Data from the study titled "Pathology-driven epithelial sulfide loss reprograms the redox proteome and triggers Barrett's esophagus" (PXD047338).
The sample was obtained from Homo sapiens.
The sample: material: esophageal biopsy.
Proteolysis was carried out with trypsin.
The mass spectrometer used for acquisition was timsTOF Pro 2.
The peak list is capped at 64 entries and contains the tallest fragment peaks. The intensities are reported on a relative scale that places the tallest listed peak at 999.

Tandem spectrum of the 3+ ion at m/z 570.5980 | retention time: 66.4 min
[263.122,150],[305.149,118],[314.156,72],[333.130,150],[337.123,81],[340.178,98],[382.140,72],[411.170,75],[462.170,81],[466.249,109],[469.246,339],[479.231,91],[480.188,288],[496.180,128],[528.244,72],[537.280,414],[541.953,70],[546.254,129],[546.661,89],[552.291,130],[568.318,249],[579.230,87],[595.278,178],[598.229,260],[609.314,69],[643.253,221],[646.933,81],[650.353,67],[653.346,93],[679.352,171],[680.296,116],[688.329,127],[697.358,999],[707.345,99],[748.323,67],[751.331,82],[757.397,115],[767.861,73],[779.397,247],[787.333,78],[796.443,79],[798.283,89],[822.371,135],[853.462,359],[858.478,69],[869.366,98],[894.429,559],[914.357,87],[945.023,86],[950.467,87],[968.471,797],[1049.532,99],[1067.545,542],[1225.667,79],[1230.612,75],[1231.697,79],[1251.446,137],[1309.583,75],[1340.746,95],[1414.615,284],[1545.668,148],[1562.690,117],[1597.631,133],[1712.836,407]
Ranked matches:
1) FNW[Dioxidation]YVDGVEVHNAK, probability 0.85
Chemical formula: C78H108N20O24 | Monoisotopic mass: 1708.7845 Da | Precursor mass error: -7.2 ppm | Share of listed intensity explained: 47% | Backbone bonds with an ion: 8 of 13 | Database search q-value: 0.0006 | Precursor neutral mass: 1708.772 Da
Peak assignments:
[263.122,150] <unassigned>,[305.149,118] <unassigned>,[314.156,72] <unassigned>,[333.130,150] <unassigned>,[337.123,81] <unassigned>,[340.178,98] <y6-H2O^2>,[382.140,72] <internal-W[Dioxidation]Y>,[411.170,75] <unassigned>,[462.170,81] <b3-H2O>,[466.249,109] <unassigned>,[469.246,339] <y4>,[479.231,91] <unassigned>,[480.188,288] <b3>,[496.180,128] <internal-NW[Dioxidation]Y>,[528.244,72] <unassigned>,[537.280,414] <unassigned>,[541.953,70] <unassigned>,[546.254,129] <unassigned>,[546.661,89] <unassigned>,[552.291,130] <unassigned>,[568.318,249] <y5>,[579.230,87] <unassigned>,[595.278,178] <unassigned>,[598.229,260] <unassigned>,[609.314,69] <unassigned>,[643.253,221] <b4>,[646.933,81] <unassigned>,[650.353,67] <unassigned>,[653.346,93] <unassigned>,[679.352,171] <y6-H2O>,[680.296,116] <unassigned>,[688.329,127] <unassigned>,[697.358,999] <y6>,[707.345,99] <unassigned>,[748.323,67] <unassigned>,[751.331,82] <unassigned>,[757.397,115] <unassigned>,[767.861,73] <unassigned>,[779.397,247] <y7-NH3>,[787.333,78] <unassigned>,[796.443,79] <y7>,[798.283,89] <unassigned>,[822.371,135] <unassigned>,[853.462,359] <y8>,[858.478,69] <unassigned>,[869.366,98] <unassigned>,[894.429,559] <unassigned>,[914.357,87] <b7>,[945.023,86] <unassigned>,[950.467,87] <y9-H2O>,[968.471,797] <y9>,[1049.532,99] <y10-H2O>,[1067.545,542] <y10>,[1225.667,79] <unassigned>,[1230.612,75] <y11>,[1231.697,79] <unassigned>,[1251.446,137] <unassigned>,[1309.583,75] <unassigned>,[1340.746,95] <unassigned>,[1414.615,284] <unassigned>,[1545.668,148] <b13-H2O>,[1562.690,117] <unassigned>,[1597.631,133] <unassigned>,[1712.836,407] <unassigned>